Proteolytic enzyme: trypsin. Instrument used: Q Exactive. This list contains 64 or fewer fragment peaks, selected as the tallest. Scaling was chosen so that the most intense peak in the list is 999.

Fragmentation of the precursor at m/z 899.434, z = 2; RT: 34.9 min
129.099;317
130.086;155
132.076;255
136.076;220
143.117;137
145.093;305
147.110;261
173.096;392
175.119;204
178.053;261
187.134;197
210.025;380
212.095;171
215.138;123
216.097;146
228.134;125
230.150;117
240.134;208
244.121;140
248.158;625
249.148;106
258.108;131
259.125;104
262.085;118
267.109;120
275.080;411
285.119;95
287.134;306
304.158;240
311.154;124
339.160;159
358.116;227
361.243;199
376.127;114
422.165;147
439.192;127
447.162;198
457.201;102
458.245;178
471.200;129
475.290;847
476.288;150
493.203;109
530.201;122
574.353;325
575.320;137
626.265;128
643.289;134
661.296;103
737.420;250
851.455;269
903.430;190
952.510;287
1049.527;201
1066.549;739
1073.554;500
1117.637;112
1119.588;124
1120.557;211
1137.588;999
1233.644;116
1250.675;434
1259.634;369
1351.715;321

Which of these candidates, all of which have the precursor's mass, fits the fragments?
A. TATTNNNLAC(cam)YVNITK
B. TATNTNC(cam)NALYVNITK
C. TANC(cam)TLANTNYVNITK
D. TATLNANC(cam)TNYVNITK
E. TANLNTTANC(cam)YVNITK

C, TANC(cam)TLANTNYVNITK. The b and y ions that match come to 5 for A, 5 for B, 14 for C, 7 for D and 6 for E.

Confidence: strong
Peak identities: y(1)-NH3 at 130.086, immonium Y at 136.076, internal TL at 215.138, internal NT at 216.097, internal NI at 228.134, y(2)-H2O at 230.150, y(2) at 248.158, internal C(cam)T at 262.085, internal NC(cam) at 275.080, b(3) at 287.134, internal NC(cam)T-H2O at 358.116, y(3) at 361.243, internal NC(cam)T at 376.127, b(4) at 447.162, y(4) at 475.290, internal NTNY at 493.203, b(5)-H2O at 530.201, y(5) at 574.353, b(6)-H2O at 643.289, b(6) at 661.296, y(6) at 737.420, y(7) at 851.455, y(8) at 952.510, y(9)-NH3 at 1049.527, y(9) at 1066.549, y(10)-H2O at 1119.588, y(10)-NH3 at 1120.557, y(10) at 1137.588, y(11)-NH3 at 1233.644, y(11) at 1250.675, y(12) at 1351.715